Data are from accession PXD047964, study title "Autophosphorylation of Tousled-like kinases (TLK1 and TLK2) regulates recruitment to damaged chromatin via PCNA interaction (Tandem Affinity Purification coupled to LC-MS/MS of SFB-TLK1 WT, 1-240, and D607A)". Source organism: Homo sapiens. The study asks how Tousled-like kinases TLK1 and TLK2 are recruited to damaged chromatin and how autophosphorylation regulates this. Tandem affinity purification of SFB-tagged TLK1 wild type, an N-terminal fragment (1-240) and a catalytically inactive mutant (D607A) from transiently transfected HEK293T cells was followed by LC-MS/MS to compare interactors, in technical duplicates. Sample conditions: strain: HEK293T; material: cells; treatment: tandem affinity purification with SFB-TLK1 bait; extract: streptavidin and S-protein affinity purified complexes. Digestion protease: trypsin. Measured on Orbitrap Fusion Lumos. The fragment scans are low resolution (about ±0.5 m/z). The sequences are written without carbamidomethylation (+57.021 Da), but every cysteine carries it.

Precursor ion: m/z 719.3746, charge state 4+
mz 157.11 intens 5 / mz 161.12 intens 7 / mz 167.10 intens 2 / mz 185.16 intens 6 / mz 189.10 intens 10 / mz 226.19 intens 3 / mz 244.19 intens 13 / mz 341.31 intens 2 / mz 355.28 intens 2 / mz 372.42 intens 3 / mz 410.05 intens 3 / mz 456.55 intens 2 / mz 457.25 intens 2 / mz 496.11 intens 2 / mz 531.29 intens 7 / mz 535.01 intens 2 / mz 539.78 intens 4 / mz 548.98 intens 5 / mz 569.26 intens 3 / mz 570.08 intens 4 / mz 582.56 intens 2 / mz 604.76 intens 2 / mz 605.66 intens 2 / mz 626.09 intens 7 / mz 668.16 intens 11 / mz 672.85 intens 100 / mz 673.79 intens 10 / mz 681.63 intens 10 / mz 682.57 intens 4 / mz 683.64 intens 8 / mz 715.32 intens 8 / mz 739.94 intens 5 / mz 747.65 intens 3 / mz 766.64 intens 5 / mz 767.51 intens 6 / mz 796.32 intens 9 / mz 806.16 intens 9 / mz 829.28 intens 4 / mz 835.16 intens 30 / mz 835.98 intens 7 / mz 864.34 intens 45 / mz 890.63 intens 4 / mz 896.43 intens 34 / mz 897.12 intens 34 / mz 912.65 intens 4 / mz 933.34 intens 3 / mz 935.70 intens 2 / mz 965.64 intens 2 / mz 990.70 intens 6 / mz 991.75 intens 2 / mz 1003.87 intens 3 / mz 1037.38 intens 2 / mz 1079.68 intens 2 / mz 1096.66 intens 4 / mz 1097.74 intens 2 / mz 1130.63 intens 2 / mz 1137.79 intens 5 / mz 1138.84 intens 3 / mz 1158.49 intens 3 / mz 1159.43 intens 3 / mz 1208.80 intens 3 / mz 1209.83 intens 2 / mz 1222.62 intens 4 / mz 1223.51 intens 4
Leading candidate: STPSSSVRPNSPSPTALAFGDHPIVQPK
Conf.: 0.90
Molecular formula: C126H200N36O41
Calculated mass: 2873.4672 Da
Precursor mass error: +0.7 ppm
Intensity explained: 30%
Cleavages seen: 10 of 27
Protein match: Serine/threonine-protein kinase tousled-like 1 (TLK1, Q9UKI8)
Stretches of unproven order: S1-T2, P3-S5, S6-S13, T15-L17, A18-F19, G20-D21, P23-V25, P27-K28
Fragment assignments: 896.43 y26(3+), 835.16 y24(3+) or b25(3+), 244.19 y2, 681.63 y6, 189.10 b2, 796.32 y15(2+), 806.16 y23(3+), 161.12 a2, 990.70 y9, 682.57 y6 13C, 226.19 y2-H2O, 747.65 y14(2+), 1208.80 y11, 372.42 y3, 410.05 y7(2+), 991.75 y9 13C, 1209.83 y11 13C